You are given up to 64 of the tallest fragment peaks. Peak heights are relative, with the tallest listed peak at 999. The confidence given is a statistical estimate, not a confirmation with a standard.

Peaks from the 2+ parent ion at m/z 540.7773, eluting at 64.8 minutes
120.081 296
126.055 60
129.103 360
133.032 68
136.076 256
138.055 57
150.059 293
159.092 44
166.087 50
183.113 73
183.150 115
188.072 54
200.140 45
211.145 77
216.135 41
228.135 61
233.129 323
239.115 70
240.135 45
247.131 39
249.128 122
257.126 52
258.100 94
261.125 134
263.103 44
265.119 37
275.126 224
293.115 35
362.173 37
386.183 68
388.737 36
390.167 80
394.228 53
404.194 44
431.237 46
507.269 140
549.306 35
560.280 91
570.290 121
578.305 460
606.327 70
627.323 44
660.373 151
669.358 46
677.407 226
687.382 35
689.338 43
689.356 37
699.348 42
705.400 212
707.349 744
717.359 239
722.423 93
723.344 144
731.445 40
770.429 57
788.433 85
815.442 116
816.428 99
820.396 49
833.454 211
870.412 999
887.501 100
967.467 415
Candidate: LPYEAGQRF (0.99)
Mods: none
Calculated monoisotopic mass: 1079.5400 Da
Precursor error: +0.0 ppm
Share of listed intensity explained: 49%
Bonds covered: 6 of 8
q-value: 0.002
Source protein: Desmoplakin (DSP, P15924)
Taxon: Homo sapiens
Order not shown by the fragments: G6-R8
Peak identities:
- 166.09: y1
- 507.27: y4
- 578.31: y5
- 707.35: y6
- 870.41: y7
- 967.47: y8
- 211.15: b2
- 689.34: y6-H2O
- 183.15: a2
- 233.13: int. PY-CO
- 257.13: int. AGQ
- 261.13: int. PY
- 265.12: int. YE-CO
- 293.12: int. YE
- 390.17: int. PYE
- 120.08: Imm-F
- 136.08: Imm-Y

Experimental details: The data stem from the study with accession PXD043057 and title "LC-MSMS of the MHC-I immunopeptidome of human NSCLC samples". The biological source of the sample is Homo sapiens. Conditions of this sample: material: lung tumor tissue; clinical group: non-small cell lung carcinoma; extract: MHC class I immunoprecipitation (W6/32), eluted peptides. Undigested sample; no protease applied. MS/MS acquired on orbitrap.